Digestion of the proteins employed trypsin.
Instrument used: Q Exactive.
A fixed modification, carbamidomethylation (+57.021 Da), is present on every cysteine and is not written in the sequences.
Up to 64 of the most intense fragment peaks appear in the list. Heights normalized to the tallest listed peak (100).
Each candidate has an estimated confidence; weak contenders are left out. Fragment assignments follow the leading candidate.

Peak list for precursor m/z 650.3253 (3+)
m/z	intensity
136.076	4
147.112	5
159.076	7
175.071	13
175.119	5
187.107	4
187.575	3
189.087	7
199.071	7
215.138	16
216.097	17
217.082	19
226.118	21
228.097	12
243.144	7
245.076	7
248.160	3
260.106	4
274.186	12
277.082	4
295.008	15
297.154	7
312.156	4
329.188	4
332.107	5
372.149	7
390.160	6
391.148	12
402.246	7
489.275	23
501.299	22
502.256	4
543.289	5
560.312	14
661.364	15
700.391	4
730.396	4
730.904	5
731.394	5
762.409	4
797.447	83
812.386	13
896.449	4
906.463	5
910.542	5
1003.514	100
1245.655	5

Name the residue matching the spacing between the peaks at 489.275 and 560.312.
Difference 71.037, in line with alanine (A) (residue mass 71.037).

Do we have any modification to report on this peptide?
No reportable modification.

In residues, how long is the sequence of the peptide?
Peptide length = 20 residues.

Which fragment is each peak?
175.119: y1, 402.246: y4, 489.275: y5, 560.312: y6, 661.364: y7, 762.409: y8, 906.463: y10, 1003.514: y11, 502.256: y11(2+), 1245.655: y13, 730.396: y15(2+), 159.076: b2, 543.289: y6-NH3, 228.097: b3-H2O, 216.097: internal ASG, 332.107: internal SED, 730.904: y15(2+) isotope

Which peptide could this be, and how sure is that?
ASSEDTLNKPGSTTASGVAR
How sure: confident, 99%
Could also be: none found
Probably co-isolated: SSSQIPAQPSVAK [z=2] - 147.112: y1, 175.071: b2, 390.160: b4, 501.299: y5, 797.447: y8, 896.449: b9